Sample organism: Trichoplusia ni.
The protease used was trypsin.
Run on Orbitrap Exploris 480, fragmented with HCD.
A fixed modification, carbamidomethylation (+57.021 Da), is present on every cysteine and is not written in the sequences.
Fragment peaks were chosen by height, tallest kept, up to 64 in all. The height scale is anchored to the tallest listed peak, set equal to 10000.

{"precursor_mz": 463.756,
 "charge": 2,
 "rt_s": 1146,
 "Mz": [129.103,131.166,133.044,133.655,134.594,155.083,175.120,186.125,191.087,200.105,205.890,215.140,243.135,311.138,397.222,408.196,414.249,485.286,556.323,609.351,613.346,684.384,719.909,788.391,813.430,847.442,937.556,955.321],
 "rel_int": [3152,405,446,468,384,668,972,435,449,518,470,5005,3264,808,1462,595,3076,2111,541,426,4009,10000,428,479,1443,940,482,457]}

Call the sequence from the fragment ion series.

The precursor is at m/z 463.756, its charge is 2+, and its neutral mass is 925.497 Da.

y ladder, starting at 19.018 for water plus a proton, read from the C-terminus:
y1 175.120: +156.102 = R
y ion 414.249: +239.129 = residues left unassigned
y ion 485.286: +71.037 = A
y ion 556.323: +71.037 = A
y ion 613.346: +57.023 = G
y ion 684.384: +71.038 = A
y ion 813.430: +129.046 = E
Step from the final y ion to the whole peptide (MH+): 113.07 = L/I

These steps get as far as LEAGAA[gap 239.129]R, leaving the gaps open. L is written for L/I.

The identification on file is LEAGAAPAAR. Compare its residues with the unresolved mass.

- PAA: calculated 239.127, observed 239.129
Its calculated mass is 925.498 Da, and the precursor gives 925.497.

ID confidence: 99%
Assigned peaks: 175.120 (y1), 200.105 (int AGA), 215.140 (a2), 243.135 (b2), 397.222 (y4-NH3), 414.249 (y4), 485.286 (y5), 556.323 (y6), 613.346 (y7), 684.384 (y8), 813.430 (y9)